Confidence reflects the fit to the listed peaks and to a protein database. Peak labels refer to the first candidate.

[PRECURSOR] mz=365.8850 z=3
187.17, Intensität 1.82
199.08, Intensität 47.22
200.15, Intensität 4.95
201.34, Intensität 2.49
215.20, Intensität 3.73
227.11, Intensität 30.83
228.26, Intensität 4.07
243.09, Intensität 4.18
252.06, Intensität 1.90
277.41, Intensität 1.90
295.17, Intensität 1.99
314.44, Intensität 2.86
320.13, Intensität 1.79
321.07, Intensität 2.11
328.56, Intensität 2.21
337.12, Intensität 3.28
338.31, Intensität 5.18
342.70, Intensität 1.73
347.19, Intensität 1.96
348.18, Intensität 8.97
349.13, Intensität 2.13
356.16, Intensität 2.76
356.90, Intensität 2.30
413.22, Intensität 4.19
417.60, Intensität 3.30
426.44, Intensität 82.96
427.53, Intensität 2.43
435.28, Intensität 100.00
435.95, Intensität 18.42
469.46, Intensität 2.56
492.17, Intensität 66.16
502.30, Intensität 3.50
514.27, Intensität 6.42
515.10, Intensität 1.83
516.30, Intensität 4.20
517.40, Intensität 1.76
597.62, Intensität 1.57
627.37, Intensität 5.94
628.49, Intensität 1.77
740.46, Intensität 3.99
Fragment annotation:
413.22 y3 +HEK
514.27 y4 +T
627.37 y5 +L
740.46 y6 +I
435.28 y7^2 +E
492.17 y8^2 +L
227.11 b2 +LL
356.16 b3 +E
469.46 b4 +I
426.44 y7-H2O^2
338.31 b3-H2O
199.08 a2
515.10 y4 isotope
628.49 y5 isotope
ID: LLEILTHEK, secure
Mods: none
Elemental formula: C50H86N12O15
Calculated monoisotopic mass: 1094.6336 Da
Precursor error: -0.4 ppm
Explained intensity: 80%
Observed mass: 1094.633 Da
Order not fixed by the main ion series: H7-K9

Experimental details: Material from Myxococcus xanthus DK 1622 was analysed. Conditions of this sample: strain: DK1622; material: colony cells from interaction zone; medium: CTT agar (1.5%); pairing: wild type with wild type (non-boundary); genotype: wild type. Proteolysis was carried out with trypsin. The mass spectrometer used was LTQ Orbitrap Velos, with CID as the fragmentation method. Expect fragment mass errors of up to 0.5 m/z.